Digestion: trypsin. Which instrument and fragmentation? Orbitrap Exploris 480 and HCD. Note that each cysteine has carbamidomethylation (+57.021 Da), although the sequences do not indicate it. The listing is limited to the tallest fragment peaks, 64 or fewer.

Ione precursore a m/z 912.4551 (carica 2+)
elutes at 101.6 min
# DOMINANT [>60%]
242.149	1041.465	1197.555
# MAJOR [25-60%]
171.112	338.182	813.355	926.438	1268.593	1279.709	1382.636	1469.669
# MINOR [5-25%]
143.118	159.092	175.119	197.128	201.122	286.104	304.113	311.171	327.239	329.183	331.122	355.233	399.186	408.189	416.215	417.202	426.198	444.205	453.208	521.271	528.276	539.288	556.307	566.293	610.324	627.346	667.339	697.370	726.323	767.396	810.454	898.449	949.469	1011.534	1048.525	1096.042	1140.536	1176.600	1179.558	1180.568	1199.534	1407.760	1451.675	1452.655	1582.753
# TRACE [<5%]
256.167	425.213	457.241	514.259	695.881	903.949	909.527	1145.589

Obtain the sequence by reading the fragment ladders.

The uncharged mass of the precursor at m/z 912.4551 (2+) is 1822.896 Da.

We read the y series from the C-terminus, starting from water plus a proton (19.018):
y1 175.119: +156.101 = R
y2 338.182: +163.063 = Y
y3 453.208: +115.026 = D
y4 566.293: +113.085 = L/I
y5 726.323: +160.030 = C(+57.02)
y6 813.355: +87.032 = S
y7 926.438: +113.083 = L/I
y8 1041.465: +115.027 = D
y9 1140.536: +99.071 = V
y10 1197.555: +57.019 = G
y11 1268.593: +71.038 = A
y12 1382.636: +114.043 = N
y13 1469.669: +87.033 = S
y14 1582.753: +113.084 = L/I
Beyond the last y ion, up to the whole peptide (MH+): 241.15 = possibly L/I + Q

For the b series, read from the N-terminus and start from a proton (1.007):
b2 171.112: +170.105 = possibly A + V, or G + L/I
b3 242.149: +71.037 = A
b4 355.233: +113.084 = L/I
b6 556.307: +201.074 = possibly N + S
b7 627.346: +71.039 = A

From these steps alone: (170.105 Da)ALSNAGVDLSCLDYR. L stands for leucine or isoleucine, which have the same mass.

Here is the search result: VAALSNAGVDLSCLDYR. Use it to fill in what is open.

- VA: calculated 170.106, observed 170.105
Whole peptide: calculated 1822.888 Da, measured 1822.896.

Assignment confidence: 99%
Marked peaks: 143.118 a2 | 171.112 b2 | 175.119 y1 | 201.122 internal-LS | 242.149 b3 | 256.167 internal-AAL | 327.239 a4 | 338.182 y2 | 355.233 b4 | 453.208 y3 | 556.307 b6 | 566.293 y4 | 610.324 b7-NH3 | 627.346 b7 | 667.339 b8-NH3 | 726.323 y5 | 813.355 y6 | 926.438 y7 | 1041.465 y8 | 1140.536 y9 | 1197.555 y10 | 1268.593 y11 | 1382.636 y12 | 1469.669 y13 | 1582.753 y14